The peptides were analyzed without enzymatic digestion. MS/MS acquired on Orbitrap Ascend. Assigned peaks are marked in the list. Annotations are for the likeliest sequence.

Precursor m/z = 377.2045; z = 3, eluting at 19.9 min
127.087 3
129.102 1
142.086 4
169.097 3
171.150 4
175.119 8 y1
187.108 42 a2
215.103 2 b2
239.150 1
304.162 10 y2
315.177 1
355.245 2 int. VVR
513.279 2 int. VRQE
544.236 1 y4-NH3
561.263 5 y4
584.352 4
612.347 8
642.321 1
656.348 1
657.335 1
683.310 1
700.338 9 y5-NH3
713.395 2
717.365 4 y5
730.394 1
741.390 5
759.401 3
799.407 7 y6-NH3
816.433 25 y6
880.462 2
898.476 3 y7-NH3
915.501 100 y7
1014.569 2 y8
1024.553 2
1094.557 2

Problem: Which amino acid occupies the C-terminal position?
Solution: Residue: arginine (R).

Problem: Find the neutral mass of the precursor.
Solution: Mass (neutral) 1128.592 Da, computed as (m/z − 1.00728) × 3.

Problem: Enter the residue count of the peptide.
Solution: The peptide has 9 residues.

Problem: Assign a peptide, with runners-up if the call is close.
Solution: DVVVRQEER [firm]